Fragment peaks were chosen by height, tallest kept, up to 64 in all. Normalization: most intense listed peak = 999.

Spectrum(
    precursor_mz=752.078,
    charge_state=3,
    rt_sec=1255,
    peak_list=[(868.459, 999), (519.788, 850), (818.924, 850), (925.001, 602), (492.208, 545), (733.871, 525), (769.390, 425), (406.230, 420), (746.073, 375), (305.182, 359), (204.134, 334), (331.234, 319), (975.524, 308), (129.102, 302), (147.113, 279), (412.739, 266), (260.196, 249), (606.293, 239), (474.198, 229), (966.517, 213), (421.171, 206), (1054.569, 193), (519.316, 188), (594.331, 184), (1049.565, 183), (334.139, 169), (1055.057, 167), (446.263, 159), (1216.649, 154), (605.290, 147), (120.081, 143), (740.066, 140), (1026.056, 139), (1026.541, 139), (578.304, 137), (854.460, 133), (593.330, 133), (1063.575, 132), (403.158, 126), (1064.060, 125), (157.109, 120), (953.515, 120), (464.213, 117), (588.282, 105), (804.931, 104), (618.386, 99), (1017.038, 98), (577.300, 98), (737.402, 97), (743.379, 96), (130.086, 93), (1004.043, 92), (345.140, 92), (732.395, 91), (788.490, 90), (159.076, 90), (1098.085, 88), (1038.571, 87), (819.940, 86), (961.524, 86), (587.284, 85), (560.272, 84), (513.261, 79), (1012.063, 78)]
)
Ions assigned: y1-18 129.10 | y1-17 130.09 | y1 147.11 | internal TG 159.08 | y2 204.13 | y3 305.18 | y4 406.23 | b7^2+ 412.74 | y5 519.32 | b9^2+ 519.79 | y6 618.39 | b13^2+ 733.87 | prec-18^3+ 746.07 | b14^2+ 769.39 | y8 788.49 | b15^2+ 818.92 | b16^2+ 868.46 | b17^2+ 925.00 | b18-18^2+ 966.52 | b18^2+ 975.52 | b19-18^2+ 1017.04 | b19^2+ 1026.06 | b9 1038.57 | y20^2+ 1049.57 | b20^2+ 1054.57 | y12 1216.65
ID: RPVSRLDVDQQGDAVVITTGK
Confidence: firm
Lower-ranked matches: -
Mods: none
Formula: C95H164N30O33
Calculated mass: 2253.2077 Da
Intensity explained: 61%
Bonds covered: 11 of 20
Protein match: Glycoside hydrolase family 31 (Amuc_1008, B2UQU9)
Organism: Akkermansia muciniphila
Neutral mass: 2253.212 Da
Order not shown by the fragments: P2-D7, V8-D9, Q10-D13

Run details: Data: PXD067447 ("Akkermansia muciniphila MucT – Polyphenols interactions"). The sample material stems from Akkermansia muciniphila ATCC BAA-835. The sample: strain: MucT (ATCC BAA-835); material: cells; medium: basal medium; treatment: vehicle control; time: 21 h. The digest was prepared with trypsin. Fragment spectra were generated by HCD and measured on Orbitrap Exploris 480.